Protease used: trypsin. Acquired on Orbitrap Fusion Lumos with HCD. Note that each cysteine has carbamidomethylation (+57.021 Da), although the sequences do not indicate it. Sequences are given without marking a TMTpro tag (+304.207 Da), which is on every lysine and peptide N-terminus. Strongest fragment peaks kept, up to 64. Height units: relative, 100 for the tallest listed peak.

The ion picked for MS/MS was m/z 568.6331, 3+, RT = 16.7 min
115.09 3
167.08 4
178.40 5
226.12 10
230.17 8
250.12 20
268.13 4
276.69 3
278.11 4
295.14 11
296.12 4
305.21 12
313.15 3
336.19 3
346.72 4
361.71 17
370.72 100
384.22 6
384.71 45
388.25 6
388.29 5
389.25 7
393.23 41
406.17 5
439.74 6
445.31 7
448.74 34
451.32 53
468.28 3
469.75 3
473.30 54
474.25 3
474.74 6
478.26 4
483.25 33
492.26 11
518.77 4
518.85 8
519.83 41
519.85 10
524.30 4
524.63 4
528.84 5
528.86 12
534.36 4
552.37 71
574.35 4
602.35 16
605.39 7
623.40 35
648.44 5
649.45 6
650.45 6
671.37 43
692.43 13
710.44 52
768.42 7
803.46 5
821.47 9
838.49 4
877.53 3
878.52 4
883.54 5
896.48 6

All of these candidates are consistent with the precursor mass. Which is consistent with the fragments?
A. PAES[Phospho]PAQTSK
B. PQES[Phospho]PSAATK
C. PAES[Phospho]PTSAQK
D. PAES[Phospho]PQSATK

D, peptide PAES[Phospho]PQSATK. Count the b and y ions that match: 5 for A, 5 for B, 5 for C and 9 for D.

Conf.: 99%
Marked peaks: 226.12 -> int. PQ, 276.69 -> y2++, 295.14 -> int. PQS-H2O, 305.21 -> intact tag, 313.15 -> int. PQS, 346.72 -> y4-H2O++, 445.31 -> a2, 451.32 -> y1, 468.28 -> y6++, 473.30 -> b2, 534.36 -> y2-H2O, 552.37 -> y2, 574.35 -> a3, 602.35 -> b3, 605.39 -> y3-H2O, 623.40 -> y3, 671.37 -> b4-H3PO4, 692.43 -> y4-H2O, 710.44 -> y4, 768.42 -> b5-H3PO4, 821.47 -> y5-NH3, 838.49 -> y5, 896.48 -> b6-H3PO4